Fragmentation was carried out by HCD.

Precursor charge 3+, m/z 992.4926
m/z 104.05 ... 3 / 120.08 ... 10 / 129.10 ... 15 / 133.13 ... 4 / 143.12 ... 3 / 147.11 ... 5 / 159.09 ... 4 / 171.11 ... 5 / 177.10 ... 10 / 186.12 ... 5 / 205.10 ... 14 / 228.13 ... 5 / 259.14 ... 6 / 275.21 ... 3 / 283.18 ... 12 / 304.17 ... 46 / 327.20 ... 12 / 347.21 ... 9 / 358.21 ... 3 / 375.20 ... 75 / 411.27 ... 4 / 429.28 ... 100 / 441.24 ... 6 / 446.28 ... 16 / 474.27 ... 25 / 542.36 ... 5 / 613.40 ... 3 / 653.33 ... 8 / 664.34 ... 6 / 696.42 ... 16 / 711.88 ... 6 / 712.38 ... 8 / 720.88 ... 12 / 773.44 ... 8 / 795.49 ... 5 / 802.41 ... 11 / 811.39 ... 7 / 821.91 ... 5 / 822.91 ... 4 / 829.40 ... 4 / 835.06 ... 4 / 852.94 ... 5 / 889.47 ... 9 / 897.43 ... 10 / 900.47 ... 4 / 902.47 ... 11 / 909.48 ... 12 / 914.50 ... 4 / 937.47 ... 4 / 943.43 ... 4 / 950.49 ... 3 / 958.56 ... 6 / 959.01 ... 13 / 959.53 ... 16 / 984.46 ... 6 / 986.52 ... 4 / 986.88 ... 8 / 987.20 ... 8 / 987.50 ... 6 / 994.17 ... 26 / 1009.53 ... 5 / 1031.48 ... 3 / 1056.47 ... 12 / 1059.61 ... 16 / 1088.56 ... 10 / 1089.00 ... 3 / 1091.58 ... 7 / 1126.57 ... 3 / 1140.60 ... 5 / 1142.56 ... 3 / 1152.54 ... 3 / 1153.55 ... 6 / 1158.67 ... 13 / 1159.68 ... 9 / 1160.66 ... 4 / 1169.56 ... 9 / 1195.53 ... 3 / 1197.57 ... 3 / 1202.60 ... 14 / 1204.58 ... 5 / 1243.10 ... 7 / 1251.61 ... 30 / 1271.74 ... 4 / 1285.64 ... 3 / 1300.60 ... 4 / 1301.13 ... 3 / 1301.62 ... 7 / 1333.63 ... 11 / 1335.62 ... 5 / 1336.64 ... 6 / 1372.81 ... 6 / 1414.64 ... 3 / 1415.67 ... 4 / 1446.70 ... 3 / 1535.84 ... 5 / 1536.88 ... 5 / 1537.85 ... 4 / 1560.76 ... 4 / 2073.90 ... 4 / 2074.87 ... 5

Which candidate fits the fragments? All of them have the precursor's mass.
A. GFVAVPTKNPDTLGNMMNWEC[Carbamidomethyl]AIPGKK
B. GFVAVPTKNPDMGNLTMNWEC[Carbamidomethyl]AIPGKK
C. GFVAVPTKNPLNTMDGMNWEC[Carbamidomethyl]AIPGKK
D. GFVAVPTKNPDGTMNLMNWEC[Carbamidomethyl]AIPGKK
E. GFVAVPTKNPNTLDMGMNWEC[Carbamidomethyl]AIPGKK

D = GFVAVPTKNPDGTMNLMNWEC[Carbamidomethyl]AIPGKK. Matched fragment ions of the b and y series: 22 for A, 22 for B, 21 for C, 24 for D and 21 for E.

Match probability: 99%
Fragment assignments:
429.28,y4
375.20,b4
304.17,b3
1251.61,y22++
474.27,b5
446.28,a5
129.10,y1-H2O
1202.60,y10
205.10,b2
283.18,int(PGK)
327.20,int(PTK)
1333.63,y11
902.47,y8
177.10,a2
120.08,Imm-F
1088.56,y9
347.21,a4
773.44,y7
653.33,int(PTKNPD)
1243.10,y22-NH3++
1301.62,y23++ iso1
441.24,int(PTKN)
1336.64,y24++
171.11,int(VA)
228.13,int(NL)
147.11,y1
186.12,int(GK)
821.91,b16++
542.36,y5
1560.76,y13
914.50,b9
411.27,y4-H2O
159.09,Imm-W
1126.57,b11
613.40,y6
1031.48,y18++
104.05,Imm-M
1152.54,y20++
1446.70,y12
275.21,y2
1301.13,y23++
143.12,int(VA-CO)